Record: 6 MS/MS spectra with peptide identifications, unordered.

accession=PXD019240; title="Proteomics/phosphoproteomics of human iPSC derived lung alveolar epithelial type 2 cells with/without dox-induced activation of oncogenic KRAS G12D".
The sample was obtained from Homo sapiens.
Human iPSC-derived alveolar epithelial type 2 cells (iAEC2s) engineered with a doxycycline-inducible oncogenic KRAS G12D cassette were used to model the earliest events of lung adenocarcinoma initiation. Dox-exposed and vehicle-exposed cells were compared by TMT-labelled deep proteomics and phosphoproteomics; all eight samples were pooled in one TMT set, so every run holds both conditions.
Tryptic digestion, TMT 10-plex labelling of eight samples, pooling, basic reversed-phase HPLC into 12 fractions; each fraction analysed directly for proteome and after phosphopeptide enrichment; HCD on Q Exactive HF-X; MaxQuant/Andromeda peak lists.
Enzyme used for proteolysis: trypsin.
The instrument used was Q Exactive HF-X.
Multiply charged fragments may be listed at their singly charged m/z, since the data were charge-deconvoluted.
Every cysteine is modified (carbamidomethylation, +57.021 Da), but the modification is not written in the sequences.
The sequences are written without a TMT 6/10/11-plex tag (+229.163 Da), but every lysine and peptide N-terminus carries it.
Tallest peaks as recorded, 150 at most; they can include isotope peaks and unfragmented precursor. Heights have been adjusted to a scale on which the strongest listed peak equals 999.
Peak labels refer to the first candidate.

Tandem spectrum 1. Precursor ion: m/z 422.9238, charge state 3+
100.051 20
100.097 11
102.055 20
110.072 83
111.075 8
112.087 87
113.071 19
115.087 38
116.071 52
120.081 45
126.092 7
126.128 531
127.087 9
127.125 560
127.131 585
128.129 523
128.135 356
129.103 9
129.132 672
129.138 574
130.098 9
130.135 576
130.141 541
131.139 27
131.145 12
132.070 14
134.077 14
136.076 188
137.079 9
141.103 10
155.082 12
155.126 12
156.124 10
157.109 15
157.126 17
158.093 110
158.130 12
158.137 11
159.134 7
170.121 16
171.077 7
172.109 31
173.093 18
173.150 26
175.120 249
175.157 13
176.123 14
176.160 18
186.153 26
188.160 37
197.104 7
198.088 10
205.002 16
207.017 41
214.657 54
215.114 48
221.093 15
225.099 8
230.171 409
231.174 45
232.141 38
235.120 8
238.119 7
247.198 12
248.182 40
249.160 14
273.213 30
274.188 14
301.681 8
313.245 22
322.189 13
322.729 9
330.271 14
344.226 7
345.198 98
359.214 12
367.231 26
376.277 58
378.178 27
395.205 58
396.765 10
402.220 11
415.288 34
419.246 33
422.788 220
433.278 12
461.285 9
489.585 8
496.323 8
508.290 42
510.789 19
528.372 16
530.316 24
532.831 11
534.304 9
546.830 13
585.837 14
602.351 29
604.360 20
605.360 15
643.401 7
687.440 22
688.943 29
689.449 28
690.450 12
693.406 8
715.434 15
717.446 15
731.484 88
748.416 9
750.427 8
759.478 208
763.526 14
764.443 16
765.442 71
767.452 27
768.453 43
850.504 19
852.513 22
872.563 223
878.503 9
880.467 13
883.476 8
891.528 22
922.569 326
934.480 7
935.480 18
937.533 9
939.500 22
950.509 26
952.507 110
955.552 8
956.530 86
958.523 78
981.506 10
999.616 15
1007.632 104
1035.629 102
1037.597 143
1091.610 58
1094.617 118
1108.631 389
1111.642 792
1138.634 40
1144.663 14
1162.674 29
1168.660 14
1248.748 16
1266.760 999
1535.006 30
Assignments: y(1) (175.120), y(2) (232.141), y(3) (395.205), y(4) (508.290), y(5)++ (433.278), y(6) (922.569), b(1) (345.198), b(2) (402.220), b(3) (759.478), b(4) (872.563), b(5) (1035.629), b(6)++ (546.830), y(1)-H2O (157.109), y(1)-NH3 (158.093), y(2)-NH3 (215.114), y(3)-NH3 (378.178), a(3) (731.484), a(5) (1007.632), precursor (1266.760), GKL internal (528.372), immonium R-NH3 (112.087), immonium Y (136.076), intact tag (230.171), reporter ion (126.128), reporter ion (127.125), reporter ion (127.131), reporter ion (128.129), reporter ion (128.135), reporter ion (129.132), reporter ion (129.138), reporter ion (130.135), reporter ion (130.141), reporter ion (131.139), reporter ion (131.145), immonium Y M+1 (137.079), y(1) M+1 (176.123), intact tag M+1 (231.174)
Sequence: DGKLYGR, secure
Matched intensity: 68%
Neutral mass: 1265.750 Da

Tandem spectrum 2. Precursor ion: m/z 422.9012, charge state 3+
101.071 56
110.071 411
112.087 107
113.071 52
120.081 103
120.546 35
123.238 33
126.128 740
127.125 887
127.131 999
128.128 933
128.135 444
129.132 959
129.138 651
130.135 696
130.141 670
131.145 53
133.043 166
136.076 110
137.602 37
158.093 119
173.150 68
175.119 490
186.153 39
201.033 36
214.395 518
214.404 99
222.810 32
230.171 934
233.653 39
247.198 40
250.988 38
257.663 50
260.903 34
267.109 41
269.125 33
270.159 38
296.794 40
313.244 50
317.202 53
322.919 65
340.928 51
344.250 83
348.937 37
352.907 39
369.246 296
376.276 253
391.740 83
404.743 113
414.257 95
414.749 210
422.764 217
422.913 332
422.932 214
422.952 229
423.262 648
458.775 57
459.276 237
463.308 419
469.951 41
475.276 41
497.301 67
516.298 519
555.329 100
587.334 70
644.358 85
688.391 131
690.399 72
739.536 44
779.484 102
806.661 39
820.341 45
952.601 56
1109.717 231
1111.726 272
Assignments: y(1) (376.276), y(2) (463.308), b(1) (317.202), b(3) (459.276), b(4) (516.298), b(5) (587.334), b(6) (644.358), immonium C(cam) (133.043), intact tag (230.171), reporter ion (126.128), reporter ion (127.125), reporter ion (127.131), reporter ion (128.128), reporter ion (128.135), reporter ion (129.132), reporter ion (129.138), reporter ion (130.135), reporter ion (130.141), reporter ion (131.145)
Sequence: SAAGAGCSK, secure
Matched intensity: 59%
Neutral mass: 1265.682 Da

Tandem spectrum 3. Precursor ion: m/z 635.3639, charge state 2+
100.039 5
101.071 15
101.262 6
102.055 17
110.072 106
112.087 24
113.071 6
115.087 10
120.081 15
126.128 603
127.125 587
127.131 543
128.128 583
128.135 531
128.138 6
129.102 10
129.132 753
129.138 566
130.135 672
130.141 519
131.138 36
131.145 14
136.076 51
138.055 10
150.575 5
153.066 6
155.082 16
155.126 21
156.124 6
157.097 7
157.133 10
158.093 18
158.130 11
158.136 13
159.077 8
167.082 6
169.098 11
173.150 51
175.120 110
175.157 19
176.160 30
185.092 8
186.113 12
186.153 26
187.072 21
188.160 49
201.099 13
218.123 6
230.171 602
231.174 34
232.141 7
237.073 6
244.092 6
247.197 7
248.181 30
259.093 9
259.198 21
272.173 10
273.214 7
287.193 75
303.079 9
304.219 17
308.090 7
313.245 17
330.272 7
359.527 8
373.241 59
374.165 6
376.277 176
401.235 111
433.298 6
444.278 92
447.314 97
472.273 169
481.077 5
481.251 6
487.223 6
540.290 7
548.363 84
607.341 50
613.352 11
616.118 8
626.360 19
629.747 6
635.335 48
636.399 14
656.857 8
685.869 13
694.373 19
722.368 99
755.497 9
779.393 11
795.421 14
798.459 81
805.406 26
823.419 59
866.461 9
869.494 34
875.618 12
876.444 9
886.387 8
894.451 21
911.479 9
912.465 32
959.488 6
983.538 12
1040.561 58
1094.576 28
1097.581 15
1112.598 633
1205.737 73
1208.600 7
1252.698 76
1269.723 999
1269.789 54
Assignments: y(1) (376.277), y(2) (447.314), y(3) (548.363), y(5) (798.459), y(6) (869.494), y(7) (983.538), b(1) (287.193), b(2) (401.235), b(3) (472.273), b(5) (722.368), b(6) (823.419), b(7) (894.451), b(6)-H2O (805.406), b(7)-H2O (876.444), a(1) (259.198), a(2) (373.241), a(3) (444.278), a(5) (694.373), a(6) (795.421), a(7) (866.461), precursor-H2O++ (626.360), precursor (1269.723), immonium Y (136.076), intact tag (230.171), reporter ion (126.128), reporter ion (127.125), reporter ion (127.131), reporter ion (128.128), reporter ion (128.135), reporter ion (128.138), reporter ion (129.132), reporter ion (129.138), reporter ion (130.135), reporter ion (130.141), reporter ion (131.138), reporter ion (131.145), intact tag M+1 (231.174)
Sequence: GNAYSTAK, secure
Matched intensity: 80%
Neutral mass: 1268.713 Da

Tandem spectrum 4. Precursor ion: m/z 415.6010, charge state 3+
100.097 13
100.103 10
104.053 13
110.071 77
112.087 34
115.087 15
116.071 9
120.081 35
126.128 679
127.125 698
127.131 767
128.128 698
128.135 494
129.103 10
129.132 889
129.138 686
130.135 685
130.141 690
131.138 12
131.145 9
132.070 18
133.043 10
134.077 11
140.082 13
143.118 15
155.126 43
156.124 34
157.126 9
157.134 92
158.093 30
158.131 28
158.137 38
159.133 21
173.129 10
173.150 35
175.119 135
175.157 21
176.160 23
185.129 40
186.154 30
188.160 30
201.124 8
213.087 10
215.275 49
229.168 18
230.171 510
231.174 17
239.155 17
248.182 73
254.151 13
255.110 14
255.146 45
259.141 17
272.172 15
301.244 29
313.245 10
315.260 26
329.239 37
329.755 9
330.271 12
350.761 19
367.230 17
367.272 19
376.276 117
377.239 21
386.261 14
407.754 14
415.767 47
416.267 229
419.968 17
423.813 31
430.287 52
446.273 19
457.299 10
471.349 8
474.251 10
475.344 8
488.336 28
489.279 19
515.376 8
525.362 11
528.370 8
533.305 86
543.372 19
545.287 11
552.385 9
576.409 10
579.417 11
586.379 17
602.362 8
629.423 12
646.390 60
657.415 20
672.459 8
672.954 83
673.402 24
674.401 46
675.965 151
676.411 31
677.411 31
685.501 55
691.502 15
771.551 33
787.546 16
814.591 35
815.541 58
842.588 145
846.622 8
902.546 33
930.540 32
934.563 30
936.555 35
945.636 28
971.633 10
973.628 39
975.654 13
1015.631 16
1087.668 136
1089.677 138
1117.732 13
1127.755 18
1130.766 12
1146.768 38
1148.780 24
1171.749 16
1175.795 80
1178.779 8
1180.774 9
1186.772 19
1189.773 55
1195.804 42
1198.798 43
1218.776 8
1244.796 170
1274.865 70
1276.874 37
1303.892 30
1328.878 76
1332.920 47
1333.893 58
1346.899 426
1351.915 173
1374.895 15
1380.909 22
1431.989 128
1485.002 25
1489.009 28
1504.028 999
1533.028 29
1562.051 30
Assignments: y(1) (175.119), y(2) (272.172), y(4) (474.251), y(5) (545.287), y(6) (902.546), b(2)++ (350.761), b(3) (771.551), b(4) (842.588), b(5) (973.628), y(1)-NH3 (158.093), y(2)-NH3 (255.146), a(1) (315.260), a(4) (814.591), a(5) (945.636), precursor (1244.796), immonium M (104.053), immonium R-NH3 (112.087), intact tag (230.171), reporter ion (126.128), reporter ion (127.125), reporter ion (127.131), reporter ion (128.128), reporter ion (128.135), reporter ion (129.132), reporter ion (129.138), reporter ion (130.135), reporter ion (130.141), reporter ion (131.138), reporter ion (131.145), intact tag M+1 (231.174)
Sequence: IKAAMPR, probable
Matched intensity: 58%
Neutral mass: 1243.781 Da

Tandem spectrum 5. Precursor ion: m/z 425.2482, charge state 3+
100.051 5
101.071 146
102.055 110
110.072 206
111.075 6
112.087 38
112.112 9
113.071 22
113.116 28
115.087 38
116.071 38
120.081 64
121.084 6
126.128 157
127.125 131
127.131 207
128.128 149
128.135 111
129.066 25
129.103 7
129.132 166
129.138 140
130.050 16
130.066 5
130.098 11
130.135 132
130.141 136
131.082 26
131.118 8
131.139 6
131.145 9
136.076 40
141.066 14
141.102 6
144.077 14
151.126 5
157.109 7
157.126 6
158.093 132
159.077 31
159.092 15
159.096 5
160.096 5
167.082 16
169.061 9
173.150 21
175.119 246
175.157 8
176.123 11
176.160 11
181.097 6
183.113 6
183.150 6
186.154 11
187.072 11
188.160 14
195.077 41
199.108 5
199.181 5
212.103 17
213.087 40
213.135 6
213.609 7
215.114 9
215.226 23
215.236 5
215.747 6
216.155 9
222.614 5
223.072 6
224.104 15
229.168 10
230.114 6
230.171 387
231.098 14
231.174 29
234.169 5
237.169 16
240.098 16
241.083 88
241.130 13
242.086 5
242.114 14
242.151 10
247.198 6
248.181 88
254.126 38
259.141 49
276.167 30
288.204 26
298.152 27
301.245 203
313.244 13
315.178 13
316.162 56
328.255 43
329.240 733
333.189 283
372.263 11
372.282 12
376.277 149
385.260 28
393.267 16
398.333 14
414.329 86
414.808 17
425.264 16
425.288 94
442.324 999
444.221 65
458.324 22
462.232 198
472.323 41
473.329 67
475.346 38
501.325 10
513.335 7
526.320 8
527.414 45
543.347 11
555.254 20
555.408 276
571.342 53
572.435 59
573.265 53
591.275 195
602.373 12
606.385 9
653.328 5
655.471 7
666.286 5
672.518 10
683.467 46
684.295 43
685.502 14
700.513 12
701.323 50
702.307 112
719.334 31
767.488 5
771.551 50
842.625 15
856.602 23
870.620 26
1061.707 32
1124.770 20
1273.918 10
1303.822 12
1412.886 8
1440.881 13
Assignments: y(1) (175.119), y(2) (276.167), y(3) (333.189), y(4) (462.232), y(5) (591.275), y(6) (719.334), b(1) (329.240), b(2) (442.324), b(3) (555.408), b(4) (683.467), y(1)-H2O (157.109), y(1)-NH3 (158.093), y(2)-NH3 (259.141), y(3)-H2O (315.178), y(3)-NH3 (316.162), y(4)-H2O (444.221), y(4)-H2O++ (222.614), y(5)-H2O (573.265), y(6)-H2O (701.323), y(6)-NH3 (702.307), a(1) (301.245), a(2) (414.329), a(3) (527.414), a(4) (655.471), GT-CO internal (131.082), GT-H2O internal (141.066), GT internal (159.077), EG-H2O internal (169.061), EG internal (187.072), LQ internal (242.151), immonium Q (101.071), immonium E (102.055), immonium R-NH3 (112.087), intact tag (230.171), reporter ion (126.128), reporter ion (127.125), reporter ion (127.131), reporter ion (128.128), reporter ion (128.135), reporter ion (129.132), reporter ion (129.138), reporter ion (130.135), reporter ion (130.141), reporter ion (131.139), reporter ion (131.145), y(1)-NH3 M+1 (159.096), y(1) M+1 (176.123), intact tag M+1 (231.174)
Sequence: VLLQEEGTR, secure
Matched intensity: 72%
Neutral mass: 1272.723 Da

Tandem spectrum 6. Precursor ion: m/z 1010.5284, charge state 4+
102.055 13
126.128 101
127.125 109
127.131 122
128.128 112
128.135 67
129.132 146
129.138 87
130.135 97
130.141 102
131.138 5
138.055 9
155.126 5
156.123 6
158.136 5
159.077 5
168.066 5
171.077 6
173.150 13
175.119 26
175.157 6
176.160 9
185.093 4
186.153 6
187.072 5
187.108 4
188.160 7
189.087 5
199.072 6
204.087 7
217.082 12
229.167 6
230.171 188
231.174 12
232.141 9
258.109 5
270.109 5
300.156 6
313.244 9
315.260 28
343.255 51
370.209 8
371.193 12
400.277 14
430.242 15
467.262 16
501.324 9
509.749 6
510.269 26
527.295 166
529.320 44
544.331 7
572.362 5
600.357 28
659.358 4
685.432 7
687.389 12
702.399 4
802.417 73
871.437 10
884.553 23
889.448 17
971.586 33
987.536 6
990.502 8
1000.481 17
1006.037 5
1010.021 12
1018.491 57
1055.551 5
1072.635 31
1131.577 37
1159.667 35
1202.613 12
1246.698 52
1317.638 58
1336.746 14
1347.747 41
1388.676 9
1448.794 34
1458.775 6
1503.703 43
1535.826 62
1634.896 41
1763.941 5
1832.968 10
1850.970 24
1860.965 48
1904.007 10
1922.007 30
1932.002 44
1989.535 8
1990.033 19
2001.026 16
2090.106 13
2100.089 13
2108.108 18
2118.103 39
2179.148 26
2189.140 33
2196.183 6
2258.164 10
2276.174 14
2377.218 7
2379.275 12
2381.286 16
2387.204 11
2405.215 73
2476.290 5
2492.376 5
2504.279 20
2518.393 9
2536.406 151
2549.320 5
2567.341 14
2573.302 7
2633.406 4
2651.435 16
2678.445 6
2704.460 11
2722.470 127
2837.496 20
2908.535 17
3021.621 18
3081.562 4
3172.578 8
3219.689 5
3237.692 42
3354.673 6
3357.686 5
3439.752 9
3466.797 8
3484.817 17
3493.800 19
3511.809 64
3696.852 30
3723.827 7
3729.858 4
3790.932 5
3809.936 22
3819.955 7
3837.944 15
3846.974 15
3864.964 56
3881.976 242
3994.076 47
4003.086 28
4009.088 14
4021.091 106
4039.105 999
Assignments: y(1) (175.119), y(2) (232.141), y(4) (430.242), y(5) (527.295), y(6) (884.553), y(7) (971.586), y(8) (1072.635), y(9) (1159.667), y(10) (1246.698), y(11) (1347.747), y(12) (1448.794), y(13) (1535.826), y(14) (1634.896), y(15) (1763.941), y(16) (1850.970), y(17) (1922.007), y(19) (2108.108), y(20) (2179.148), y(21) (2536.406), y(22) (2651.435), y(23) (2722.470), y(24) (2837.496), y(25) (2908.535), y(26) (3021.621), y(28) (3237.692), y(30) (3439.752), y(33) (3696.852), b(1) (343.255), b(2) (400.277), b(3) (529.320), b(4) (600.357), b(5) (687.389), b(6) (802.417), b(7) (889.448), b(8) (1018.491), b(9) (1131.577), b(10) (1202.613), b(11) (1317.638), b(12) (1388.676), b(13) (1503.703), b(14) (1860.965), b(15) (1932.002), b(17) (2118.103), b(18) (2189.140), b(19) (2276.174), b(20) (2405.215), b(21) (2504.279), b(33) (3864.964), y(5)-NH3 (510.269), y(16)-H2O (1832.968), y(17)-H2O (1904.007), y(19)-H2O (2090.106), y(21)-H2O (2518.393), y(22)-H2O (2633.406), y(23)-H2O (2704.460), y(28)-H2O (3219.689), b(7)-H2O (871.437), b(8)-H2O (1000.481), b(16)-H2O (2001.026), b(17)-H2O (2100.089), b(19)-H2O (2258.164), b(20)-H2O (2387.204), b(22)-H2O (2573.302), b(32)-NH3 (3790.932), b(33)-H2O (3846.974), a(1) (315.260), a(3) (501.324), a(4) (572.362), a(8) (990.502), a(20) (2377.218), a(21) (2476.290), precursor-H2O++++ (1006.037), precursor (4039.105), AS internal (159.077), ST-H2O internal (171.077), GE internal (187.072), SV internal (187.108), ST internal (189.087), SE-H2O internal (199.072), SE internal (217.082), GEA internal (258.109), LAD internal (300.156), LADA internal (371.193), ADK internal (544.331), DADK internal (659.358), immonium E (102.055), intact tag (230.171), reporter ion (126.128), reporter ion (127.125), reporter ion (127.131), reporter ion (128.128), reporter ion (128.135), reporter ion (129.132), reporter ion (129.138), reporter ion (130.135), reporter ion (130.141), reporter ion (131.138), intact tag M+1 (231.174)
Sequence: LGEASDSELADADKASVASEVSTTSSTSKPPTGR, secure
Matched intensity: 83%
Neutral mass: 4038.084 Da